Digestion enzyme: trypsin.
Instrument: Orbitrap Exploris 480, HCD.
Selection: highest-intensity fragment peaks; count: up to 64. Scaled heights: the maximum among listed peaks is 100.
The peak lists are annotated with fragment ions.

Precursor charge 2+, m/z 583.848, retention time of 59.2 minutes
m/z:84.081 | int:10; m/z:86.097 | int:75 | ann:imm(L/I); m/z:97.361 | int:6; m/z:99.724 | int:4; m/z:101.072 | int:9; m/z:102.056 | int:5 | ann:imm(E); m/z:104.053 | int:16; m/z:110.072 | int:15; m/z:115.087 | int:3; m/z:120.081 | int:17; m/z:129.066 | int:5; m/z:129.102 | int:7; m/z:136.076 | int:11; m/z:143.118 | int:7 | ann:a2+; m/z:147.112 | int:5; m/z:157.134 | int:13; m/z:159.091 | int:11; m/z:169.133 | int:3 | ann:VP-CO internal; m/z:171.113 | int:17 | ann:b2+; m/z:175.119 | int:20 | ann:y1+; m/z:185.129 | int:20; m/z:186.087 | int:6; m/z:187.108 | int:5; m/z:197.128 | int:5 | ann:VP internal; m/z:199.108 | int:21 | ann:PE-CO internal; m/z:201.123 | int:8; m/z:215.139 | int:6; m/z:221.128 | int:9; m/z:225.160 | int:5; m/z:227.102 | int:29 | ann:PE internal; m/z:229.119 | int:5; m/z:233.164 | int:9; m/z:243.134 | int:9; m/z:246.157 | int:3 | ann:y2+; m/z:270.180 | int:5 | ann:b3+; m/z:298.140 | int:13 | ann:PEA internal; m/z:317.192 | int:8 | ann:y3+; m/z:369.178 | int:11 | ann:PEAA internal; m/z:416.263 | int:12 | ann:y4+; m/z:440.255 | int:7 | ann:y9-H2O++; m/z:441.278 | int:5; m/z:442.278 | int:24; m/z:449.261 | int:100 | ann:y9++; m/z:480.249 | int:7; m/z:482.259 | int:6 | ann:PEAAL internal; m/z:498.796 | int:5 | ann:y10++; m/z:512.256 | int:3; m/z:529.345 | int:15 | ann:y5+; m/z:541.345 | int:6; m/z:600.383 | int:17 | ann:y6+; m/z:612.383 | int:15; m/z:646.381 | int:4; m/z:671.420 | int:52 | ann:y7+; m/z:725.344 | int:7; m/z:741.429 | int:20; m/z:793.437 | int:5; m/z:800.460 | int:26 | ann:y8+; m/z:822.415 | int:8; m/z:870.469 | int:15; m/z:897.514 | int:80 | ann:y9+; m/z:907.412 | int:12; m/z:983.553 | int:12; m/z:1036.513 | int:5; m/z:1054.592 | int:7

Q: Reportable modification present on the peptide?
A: No reportable modification.

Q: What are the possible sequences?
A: LGVPEAALVAAR (confidence 99%)
Further peaks fit a co-eluting peptide: IALEEAVPLGR [z=2] - 185.13 -> b2+; 442.28 -> y4+; 541.35 -> y5+; 612.38 -> y6+; 741.43 -> y7+; 870.47 -> y8+; 983.55 -> y9+; 1054.59 -> y10+